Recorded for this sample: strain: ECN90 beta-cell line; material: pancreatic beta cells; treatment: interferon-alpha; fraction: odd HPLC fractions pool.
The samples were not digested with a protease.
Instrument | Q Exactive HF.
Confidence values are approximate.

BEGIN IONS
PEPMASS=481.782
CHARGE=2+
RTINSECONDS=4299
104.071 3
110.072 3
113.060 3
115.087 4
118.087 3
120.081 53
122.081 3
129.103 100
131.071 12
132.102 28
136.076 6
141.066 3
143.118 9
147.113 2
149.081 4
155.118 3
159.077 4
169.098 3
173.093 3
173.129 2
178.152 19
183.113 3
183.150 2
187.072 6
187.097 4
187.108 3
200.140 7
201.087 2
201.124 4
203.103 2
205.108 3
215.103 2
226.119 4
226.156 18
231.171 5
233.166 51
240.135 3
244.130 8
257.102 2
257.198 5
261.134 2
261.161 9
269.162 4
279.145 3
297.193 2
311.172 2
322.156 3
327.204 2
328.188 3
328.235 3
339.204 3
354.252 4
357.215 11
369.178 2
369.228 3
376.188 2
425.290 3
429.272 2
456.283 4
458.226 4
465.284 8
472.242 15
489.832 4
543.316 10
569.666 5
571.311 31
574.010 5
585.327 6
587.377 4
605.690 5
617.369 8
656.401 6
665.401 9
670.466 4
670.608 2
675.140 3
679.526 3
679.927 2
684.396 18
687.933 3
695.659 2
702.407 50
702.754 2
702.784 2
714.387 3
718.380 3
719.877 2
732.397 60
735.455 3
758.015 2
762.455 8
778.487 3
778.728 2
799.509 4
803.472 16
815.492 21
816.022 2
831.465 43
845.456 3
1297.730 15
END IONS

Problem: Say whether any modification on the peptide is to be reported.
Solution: Nope.

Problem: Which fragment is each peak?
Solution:
y1 132.102
y2 231.171
y5 587.377
y6 702.407
y7 815.492
b2 261.161
b3 376.188
b5 617.369
b6 732.397
b7 831.465
y3-H2O 328.188
y6-H2O 684.396
b4-NH3++ 244.130
b6-H2O 714.387
a2 233.166
a7 803.472
internal-DV-CO 187.108
internal-DV 215.103
internal-LDK 357.215
internal-KIDV 456.283
internal-DKID 472.242
imm F 120.081

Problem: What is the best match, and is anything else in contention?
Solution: FLDKIDVI
Confidence: very strong